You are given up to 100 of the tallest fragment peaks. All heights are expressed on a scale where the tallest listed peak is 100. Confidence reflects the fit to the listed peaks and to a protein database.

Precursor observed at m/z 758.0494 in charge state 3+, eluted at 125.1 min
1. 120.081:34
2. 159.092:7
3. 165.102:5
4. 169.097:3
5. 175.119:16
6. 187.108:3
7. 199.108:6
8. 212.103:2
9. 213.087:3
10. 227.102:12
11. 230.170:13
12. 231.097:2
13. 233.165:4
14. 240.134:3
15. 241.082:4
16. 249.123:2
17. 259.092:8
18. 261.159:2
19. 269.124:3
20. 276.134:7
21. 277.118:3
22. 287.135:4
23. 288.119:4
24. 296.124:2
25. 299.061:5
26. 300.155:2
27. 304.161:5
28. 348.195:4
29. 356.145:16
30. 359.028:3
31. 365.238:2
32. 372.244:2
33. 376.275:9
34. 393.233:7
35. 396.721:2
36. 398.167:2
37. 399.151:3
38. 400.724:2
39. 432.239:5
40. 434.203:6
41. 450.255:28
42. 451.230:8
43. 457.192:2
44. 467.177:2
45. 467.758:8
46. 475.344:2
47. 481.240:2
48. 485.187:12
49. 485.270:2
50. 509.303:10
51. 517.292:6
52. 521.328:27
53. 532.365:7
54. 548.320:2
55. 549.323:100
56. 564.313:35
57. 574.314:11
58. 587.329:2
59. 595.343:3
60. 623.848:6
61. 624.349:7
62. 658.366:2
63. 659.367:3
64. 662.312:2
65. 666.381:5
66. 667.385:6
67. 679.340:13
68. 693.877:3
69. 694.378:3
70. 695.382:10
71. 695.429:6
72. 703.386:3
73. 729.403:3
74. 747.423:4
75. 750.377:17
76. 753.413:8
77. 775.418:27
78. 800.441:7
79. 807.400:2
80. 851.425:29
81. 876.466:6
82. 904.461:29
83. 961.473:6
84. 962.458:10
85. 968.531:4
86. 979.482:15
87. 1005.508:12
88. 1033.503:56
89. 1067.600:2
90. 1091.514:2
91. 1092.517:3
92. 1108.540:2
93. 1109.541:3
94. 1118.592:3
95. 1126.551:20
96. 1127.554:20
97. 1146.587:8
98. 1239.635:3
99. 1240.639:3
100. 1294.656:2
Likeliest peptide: (tmt)-YGVPEEEIFQTADLFER - high
Calculated mass: 2271.1262 Da; Matched intensity: 76%; Backbone bonds with an ion: 15 of 16; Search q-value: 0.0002; Taxon: Drosophila melanogaster; Precursor neutral mass: 2271.126 Da; Stretches of unproven order: P4-E5
Marked peaks:
* 549.323 = b3
* 1033.503 = b7
* 564.313 = y4
* 120.081 = immonium F
* 851.425 = y7
* 904.461 = b6
* 450.255 = b2
* 521.328 = a3
* 775.418 = b5
* 1127.554 = y9 isotope
* 1126.551 = y9
* 750.377 = y6
* 175.119 = y1
* 356.145 = int(PEE)
* 979.482 = y8
* 230.170 = intact tag
* 679.340 = y5
* 1005.508 = a7
* 227.102 = int(PE)
* 485.187 = int(PEEE)
* 962.458 = y8-NH3
* 1146.587 = b8
* 451.230 = y3
* 259.092 = int(EE)
* 393.233 = b1
* 276.134 = int(FQ)
* 434.203 = y3-NH3
* 876.466 = a6
* 961.473 = y8-H2O
* 199.108 = int(PE-CO)
* 304.161 = y2
* 432.239 = b2-H2O
* 241.082 = int(EE-H2O)
* 288.119 = int(TAD)
* 747.423 = a5
* 287.135 = y2-NH3
* 233.165 = int(IF-CO)
* 277.118 = int(FE)
* 1240.639 = y10 isotope
* 1118.592 = a8
* 1239.635 = y10
* 1108.540 = y9-H2O
* 365.238 = a1
* 249.123 = int(FE-CO)
* 261.159 = int(IF)
* 231.097 = int(EE-CO)
* 300.155 = int(ADL)
* 481.240 = y8-H2O++
* 662.312 = y5-NH3

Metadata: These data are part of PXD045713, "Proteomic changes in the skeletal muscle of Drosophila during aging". The sample originates from Drosophila melanogaster. The sample: run type: fraction series; strain: w1118; material: thorax (skeletal muscle), male; mixed conditions: age 1 week and 8 weeks; fraction: 9. The digestion used trypsin. Instrument used: Orbitrap Fusion. Fragmentation used: HCD.